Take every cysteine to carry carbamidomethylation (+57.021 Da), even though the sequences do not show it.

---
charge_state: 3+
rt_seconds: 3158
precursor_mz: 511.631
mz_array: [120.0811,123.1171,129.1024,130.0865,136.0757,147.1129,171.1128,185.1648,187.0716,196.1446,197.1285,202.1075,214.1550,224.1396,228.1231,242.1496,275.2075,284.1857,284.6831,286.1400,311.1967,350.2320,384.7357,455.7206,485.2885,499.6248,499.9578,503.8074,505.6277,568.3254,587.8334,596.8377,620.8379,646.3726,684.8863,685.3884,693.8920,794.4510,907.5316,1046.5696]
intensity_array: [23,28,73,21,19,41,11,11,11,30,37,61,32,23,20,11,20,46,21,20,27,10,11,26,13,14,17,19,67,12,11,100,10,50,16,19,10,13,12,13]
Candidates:
  QLVGEVISRFEKK [99%]
Modified residues: none | Calculated mass: 1531.8722 Da | Matched intensity: 60% | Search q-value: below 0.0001 | Protein match: nucleoside-diphosphate kinase (Esi_0101_0041, D7FGR6) | Order taken from the database: Q1-L2, S8-E11
Fragment ions: 596.8377: y10++; 129.1024: y1-H2O; 505.6277: precursor-H2O+++; 646.3726: y11++; 147.1129: y1; 214.1550: a2; 120.0811: imm(F); 224.1396: b2-H2O; 130.0865: y1-NH3; 286.1400: internal VGE; 275.2075: y2; 503.8074: y8++; 685.3884: b12-H2O++ isotope; 684.8863: b12-H2O++; 794.4510: y6; 568.3254: y9++; 907.5316: y7; 242.1496: b2; 187.0716: internal GE; 587.8334: y10-H2O++; 693.8920: b12++; 620.8379: b11-H2O++

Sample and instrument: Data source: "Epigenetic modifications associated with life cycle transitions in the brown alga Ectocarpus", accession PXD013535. The sample was taken from Ectocarpus siliculosus. The sample: strain: Ec32; material: histones from isolated nuclei; extract: acid-extracted histones, SDS-PAGE gel band, protease digest. The digesting enzyme was trypsin. Acquired on Q Exactive HF-X with HCD.